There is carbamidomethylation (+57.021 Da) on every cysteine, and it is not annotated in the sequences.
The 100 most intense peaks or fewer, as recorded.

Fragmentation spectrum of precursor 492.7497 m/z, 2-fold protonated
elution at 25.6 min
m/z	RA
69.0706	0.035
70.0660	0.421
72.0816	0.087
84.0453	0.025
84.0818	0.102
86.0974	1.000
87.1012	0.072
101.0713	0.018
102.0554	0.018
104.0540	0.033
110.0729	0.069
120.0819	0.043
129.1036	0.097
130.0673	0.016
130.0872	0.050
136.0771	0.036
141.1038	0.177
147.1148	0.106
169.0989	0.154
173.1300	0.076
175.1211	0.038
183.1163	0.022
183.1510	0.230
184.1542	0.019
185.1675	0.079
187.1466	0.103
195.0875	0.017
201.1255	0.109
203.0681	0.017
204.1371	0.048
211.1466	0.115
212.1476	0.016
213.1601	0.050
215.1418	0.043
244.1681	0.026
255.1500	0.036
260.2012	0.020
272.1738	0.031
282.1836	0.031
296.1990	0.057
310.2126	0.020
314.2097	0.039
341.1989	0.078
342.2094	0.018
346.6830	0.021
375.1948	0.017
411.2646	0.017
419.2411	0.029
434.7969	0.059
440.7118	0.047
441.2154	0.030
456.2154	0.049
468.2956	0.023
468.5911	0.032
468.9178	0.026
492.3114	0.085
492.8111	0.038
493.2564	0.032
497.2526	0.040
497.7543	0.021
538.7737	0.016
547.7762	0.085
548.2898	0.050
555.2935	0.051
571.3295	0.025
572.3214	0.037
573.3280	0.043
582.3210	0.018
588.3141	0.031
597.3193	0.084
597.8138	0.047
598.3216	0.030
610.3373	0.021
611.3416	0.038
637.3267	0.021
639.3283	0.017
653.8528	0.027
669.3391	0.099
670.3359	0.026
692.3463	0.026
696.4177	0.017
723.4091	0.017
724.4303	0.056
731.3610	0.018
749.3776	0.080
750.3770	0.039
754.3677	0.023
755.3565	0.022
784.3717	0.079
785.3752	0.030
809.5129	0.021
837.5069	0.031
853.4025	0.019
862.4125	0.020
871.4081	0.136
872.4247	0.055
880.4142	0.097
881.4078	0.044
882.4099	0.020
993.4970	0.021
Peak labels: 70.07 immonium P, 86.10 immonium L/I, 87.10 immonium L/I M+1, 120.08 immonium F, 136.08 immonium Y, 173.13 a(2), 175.12 y(1), 183.12 b(2)-H2O, 201.13 b(2), 255.15 y(2)-NH3, 272.17 y(2), 419.24 y(3), 582.32 y(4), 669.34 y(5), 784.37 y(6), 785.38 y(6) M+1, 853.40 y(7)-H2O, 871.41 y(7)
Candidate peptides:
1. ISDSYFPR (prob. 0.75)
Precursor neutral mass: 983.485 Da

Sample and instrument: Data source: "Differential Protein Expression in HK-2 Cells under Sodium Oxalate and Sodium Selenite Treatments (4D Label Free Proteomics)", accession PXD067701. The biological material was derived from Homo sapiens. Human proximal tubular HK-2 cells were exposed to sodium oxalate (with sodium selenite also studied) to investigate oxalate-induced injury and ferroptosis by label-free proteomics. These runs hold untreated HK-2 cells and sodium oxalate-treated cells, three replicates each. The sample: strain: HK-2; material: cells. Digestion enzyme: trypsin. Setup: Q Exactive, HCD.